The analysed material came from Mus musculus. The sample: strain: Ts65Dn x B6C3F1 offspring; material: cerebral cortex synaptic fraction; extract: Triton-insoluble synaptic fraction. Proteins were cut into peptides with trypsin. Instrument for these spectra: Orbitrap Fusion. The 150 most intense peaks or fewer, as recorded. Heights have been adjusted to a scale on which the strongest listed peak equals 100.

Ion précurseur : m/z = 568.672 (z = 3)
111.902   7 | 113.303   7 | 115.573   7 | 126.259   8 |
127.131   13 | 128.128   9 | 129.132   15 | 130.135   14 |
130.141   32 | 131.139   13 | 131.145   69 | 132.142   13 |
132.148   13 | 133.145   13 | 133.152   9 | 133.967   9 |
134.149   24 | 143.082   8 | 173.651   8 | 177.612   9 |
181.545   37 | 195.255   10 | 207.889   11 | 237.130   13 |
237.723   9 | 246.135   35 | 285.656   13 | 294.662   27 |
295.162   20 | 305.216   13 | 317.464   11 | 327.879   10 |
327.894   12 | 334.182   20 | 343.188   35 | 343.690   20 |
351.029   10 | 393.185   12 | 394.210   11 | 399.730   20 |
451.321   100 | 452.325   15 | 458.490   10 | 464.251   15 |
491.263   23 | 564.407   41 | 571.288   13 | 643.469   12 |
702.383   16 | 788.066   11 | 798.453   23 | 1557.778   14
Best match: QPAPPPPLEAAALK(tmtpro) 0.90
PTMs: a TMTpro tag on K14; Elemental formula: C73[13C]7H131N17[15N]2O21; Share of listed intensity explained: 50%; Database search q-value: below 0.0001; Protein's organism: Mus musculus; Residues the ladder does not order: Q1-P4, P6-L8, E9-A12
Peak identities:
mz,ion
127.131,tag reporter
128.128,tag reporter
129.132,tag reporter
130.135,tag reporter
130.141,tag reporter
131.139,tag reporter
131.145,tag reporter
132.142,tag reporter
132.148,tag reporter
133.145,tag reporter
133.152,tag reporter
134.149,tag reporter
305.216,intact tag
394.210,b4+
451.321,y1+
452.325,y1+ iso1
491.263,b5+
564.407,y2+
571.288,b6-NH3+
798.453,b8+